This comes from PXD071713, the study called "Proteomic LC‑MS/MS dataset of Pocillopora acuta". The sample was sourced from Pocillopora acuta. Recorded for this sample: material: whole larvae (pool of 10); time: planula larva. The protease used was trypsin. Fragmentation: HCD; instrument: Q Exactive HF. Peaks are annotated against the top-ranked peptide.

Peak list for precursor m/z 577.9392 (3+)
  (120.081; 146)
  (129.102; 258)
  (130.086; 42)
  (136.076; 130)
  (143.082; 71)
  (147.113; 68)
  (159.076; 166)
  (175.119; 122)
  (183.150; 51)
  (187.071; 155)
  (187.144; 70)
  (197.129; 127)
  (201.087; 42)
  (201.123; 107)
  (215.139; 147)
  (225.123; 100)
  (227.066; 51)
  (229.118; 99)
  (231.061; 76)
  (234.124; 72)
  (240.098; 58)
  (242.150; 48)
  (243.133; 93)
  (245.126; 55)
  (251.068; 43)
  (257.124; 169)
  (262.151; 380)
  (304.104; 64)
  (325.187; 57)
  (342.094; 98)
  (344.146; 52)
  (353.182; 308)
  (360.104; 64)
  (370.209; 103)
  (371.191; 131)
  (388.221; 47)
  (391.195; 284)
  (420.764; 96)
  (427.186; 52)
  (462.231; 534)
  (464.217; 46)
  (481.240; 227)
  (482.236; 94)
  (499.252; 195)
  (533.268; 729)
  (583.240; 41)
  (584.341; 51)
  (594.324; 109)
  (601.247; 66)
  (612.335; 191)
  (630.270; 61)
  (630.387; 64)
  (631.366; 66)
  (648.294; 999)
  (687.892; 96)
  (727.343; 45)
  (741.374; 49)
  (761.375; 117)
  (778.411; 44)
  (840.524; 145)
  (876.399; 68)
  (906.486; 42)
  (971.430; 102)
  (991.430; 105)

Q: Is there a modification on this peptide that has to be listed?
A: No modifications to list.

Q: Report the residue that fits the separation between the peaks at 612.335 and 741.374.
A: Gap of 129.039 observed, consistent with residue mass 129.043 for glutamate (E).

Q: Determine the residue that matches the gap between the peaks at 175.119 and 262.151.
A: The residue matching the gap of 87.032 is serine (S), residue mass 87.032.

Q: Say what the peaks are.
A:
175.119 → y1+ +R
262.151 → y2+ +S
391.195 → y3+ +E
462.231 → y4+ +A
533.268 → y5+ +A
648.294 → y6+ +D
761.375 → y7+ +L
876.399 → y8+ +D
991.430 → y9+ +D
243.133 → b2+ +EL
371.191 → b3+ +Q
499.252 → b4+ +Q
612.335 → b5+ +I
741.374 → b6+ +E
971.430 → b8+ +DD
245.126 → y2-NH3+
225.123 → b2-H2O+
353.182 → b3-H2O+
481.240 → b4-H2O+
594.324 → b5-H2O+
215.139 → a2+
584.341 → a5+
143.082 → internal-AA
159.076 → internal-DA-CO
187.071 → internal-DA
201.087 → internal-AE
201.123 → internal-DL-CO
229.118 → internal-DL
231.061 → internal-DD
242.150 → internal-LQ
257.124 → internal-QQ
342.094 → internal-EDD-H2O
344.146 → internal-DDL
360.104 → internal-EDD
370.209 → internal-LQQ

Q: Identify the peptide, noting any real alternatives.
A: ELQQIEDDLDAAESR
Chance of being right: 99%

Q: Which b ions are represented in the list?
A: b2, b3, b4, b5, b6 and b8.

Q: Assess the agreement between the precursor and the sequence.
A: The calculated m/z is 577.9392, so the error is -0.1 ppm.

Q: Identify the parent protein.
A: Tropomyosin (pdam_00000811, A0A3M6TVE0, Pocillopora damicornis), residues 49 to 63.

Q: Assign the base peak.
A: The ion observed at m/z 648.294 is y6+. It represents the last 6 residues (DAAESR), charge 1+.